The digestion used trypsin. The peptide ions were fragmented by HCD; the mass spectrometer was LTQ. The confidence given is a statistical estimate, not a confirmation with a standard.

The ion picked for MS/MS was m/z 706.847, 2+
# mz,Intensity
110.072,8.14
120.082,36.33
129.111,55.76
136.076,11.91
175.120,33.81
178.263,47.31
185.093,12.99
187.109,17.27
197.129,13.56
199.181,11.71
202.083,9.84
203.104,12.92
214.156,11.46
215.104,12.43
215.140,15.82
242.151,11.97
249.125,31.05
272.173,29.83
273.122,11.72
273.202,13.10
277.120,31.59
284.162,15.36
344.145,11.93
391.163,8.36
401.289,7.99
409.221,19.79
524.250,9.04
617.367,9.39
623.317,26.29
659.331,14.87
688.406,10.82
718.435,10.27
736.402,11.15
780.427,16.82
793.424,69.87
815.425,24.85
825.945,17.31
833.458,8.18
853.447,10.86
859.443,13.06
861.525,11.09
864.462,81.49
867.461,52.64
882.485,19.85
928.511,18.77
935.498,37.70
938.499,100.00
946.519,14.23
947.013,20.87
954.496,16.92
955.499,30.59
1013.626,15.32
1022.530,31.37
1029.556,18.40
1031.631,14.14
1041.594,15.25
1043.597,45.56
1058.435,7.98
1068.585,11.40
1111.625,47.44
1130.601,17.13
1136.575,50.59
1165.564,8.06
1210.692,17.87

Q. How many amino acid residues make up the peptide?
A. 13 residues in total.

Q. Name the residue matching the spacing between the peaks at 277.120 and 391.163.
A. The residue matching the gap of 114.043 is asparagine (N), residue mass 114.043.

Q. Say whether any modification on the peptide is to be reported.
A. None.

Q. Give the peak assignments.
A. 175.120 = y_1, 409.221 = y_3, 524.250 = y_4, 623.317 = y_5, 736.402 = y_6, 793.424 = y_7, 864.462 = y_8, 935.498 = y_9, 1022.530 = y_10, 1136.575 = y_11, 277.120 = b_2, 391.163 = b_3, 249.125 = a_2, 242.151 = int AGI, 273.122 = int NSA, 120.082 = immonium F

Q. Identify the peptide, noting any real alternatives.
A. {"FENSAAGIVDFSR": "confident"}

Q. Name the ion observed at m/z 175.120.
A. Peak m/z 175.120 -> y_1: the last residue (R), charge 1+.

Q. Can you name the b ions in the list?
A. b2 and b3.

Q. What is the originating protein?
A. Probable oxidoreductase protein (RHE_CH01729, Q2K9G2), residues 255 to 267.

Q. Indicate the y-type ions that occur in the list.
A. y1, y3, y4, y5, y6, y7, y8, y9, y10 and y11.